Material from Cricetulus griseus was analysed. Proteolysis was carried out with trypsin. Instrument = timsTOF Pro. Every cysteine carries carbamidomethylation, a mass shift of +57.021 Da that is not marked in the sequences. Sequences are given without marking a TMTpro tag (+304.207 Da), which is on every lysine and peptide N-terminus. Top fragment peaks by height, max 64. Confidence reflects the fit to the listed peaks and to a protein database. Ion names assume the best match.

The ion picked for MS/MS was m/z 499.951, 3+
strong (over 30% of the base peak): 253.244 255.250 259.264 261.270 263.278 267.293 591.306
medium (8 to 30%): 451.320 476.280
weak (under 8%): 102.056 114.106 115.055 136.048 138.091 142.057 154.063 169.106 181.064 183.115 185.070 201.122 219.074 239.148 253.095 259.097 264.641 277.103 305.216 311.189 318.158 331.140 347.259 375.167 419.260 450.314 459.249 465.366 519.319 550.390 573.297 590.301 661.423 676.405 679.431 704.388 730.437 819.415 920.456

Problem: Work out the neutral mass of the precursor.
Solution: 1496.831 Da = 3 × (m/z − 1.00728).

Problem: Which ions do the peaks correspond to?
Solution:
m/z 102.06: Imm-E
m/z 305.22: whole tag
m/z 419.26: b1
m/z 451.32: y1
m/z 459.25: b2-NH3
m/z 476.28: b2
m/z 550.39: y2
m/z 573.30: b3-H2O
m/z 591.31: b3
m/z 661.42: y3-H2O
m/z 679.43: y3
m/z 704.39: b4
m/z 819.42: b5

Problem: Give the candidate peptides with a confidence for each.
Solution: {"NGDLDEVK": "high, 99%"}

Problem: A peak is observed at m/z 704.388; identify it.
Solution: The annotation at m/z 704.388 is b4, which stands for the first 4 residues (NGDL), charge 1+.

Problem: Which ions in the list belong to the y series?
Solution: y1, y2 and y3.

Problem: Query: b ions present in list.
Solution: b1, b2, b3, b4 and b5.